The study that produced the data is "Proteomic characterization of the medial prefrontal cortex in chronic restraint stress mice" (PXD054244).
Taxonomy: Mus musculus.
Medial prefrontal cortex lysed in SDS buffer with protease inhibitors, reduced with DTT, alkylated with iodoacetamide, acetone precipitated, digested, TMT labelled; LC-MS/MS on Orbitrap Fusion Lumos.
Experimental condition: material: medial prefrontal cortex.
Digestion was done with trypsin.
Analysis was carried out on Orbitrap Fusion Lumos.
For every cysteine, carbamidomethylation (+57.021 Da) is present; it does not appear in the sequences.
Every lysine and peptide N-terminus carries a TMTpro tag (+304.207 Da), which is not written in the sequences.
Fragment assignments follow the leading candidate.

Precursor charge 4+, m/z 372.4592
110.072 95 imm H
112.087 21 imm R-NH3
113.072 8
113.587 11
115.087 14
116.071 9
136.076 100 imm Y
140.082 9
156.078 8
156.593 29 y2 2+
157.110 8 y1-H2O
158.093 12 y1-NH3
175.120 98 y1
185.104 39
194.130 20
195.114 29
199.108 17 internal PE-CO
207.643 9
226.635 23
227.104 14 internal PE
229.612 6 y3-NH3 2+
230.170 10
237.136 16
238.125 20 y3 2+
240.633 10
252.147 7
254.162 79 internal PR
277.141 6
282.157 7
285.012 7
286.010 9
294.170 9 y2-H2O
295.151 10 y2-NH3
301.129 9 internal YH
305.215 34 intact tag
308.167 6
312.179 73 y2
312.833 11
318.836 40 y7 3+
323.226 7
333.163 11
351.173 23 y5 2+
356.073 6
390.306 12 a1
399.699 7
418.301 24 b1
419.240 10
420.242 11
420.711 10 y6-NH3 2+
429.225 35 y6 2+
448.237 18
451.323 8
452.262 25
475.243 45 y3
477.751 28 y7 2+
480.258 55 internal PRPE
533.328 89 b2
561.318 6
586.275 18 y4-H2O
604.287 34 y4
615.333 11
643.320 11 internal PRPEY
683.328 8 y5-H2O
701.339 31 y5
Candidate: LDPRPEYHR [0.99]
Mods: only the fixed ones
Chemical formula: C60[13C]7H104N18[15N]2O18
Monoisotopic mass: 1485.8013 Da
Explained intensity: 74%
Bond coverage: 8 of 8
Protein: Gephyrin (Gphn, Q8BUV3)
Species: Mus musculus